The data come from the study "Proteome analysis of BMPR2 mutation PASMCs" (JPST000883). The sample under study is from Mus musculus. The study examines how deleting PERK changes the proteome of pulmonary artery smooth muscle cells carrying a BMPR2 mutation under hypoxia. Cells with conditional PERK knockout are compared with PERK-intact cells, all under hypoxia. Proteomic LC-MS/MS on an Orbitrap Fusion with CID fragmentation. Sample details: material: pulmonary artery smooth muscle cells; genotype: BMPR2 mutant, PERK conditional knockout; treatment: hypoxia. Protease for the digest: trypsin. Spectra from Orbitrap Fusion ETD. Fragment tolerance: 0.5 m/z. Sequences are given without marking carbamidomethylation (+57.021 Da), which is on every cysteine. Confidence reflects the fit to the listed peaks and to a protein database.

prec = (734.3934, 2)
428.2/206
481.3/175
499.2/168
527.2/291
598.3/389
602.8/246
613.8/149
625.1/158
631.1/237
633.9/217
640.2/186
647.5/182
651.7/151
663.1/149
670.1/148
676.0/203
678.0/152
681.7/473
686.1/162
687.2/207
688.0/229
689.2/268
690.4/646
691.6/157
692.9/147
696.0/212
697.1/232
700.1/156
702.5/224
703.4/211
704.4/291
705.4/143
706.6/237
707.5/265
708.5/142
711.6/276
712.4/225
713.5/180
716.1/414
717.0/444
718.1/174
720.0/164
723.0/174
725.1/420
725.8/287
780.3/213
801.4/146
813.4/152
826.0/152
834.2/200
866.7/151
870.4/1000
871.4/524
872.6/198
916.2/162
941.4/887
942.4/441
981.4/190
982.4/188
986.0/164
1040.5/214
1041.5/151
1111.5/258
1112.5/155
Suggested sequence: VSAVAVAPTSVHSSVG
Confidence: 80%
Peak assignments: b5 428.2; a6 499.2; b6 527.2; b7 598.3; precursor-18^2+ 725.1; y9 870.4; y9 isotope 871.4; y10 941.4; y10 isotope 942.4; y11 1040.5; y11 isotope 1041.5; y12 1111.5; y12 isotope 1112.5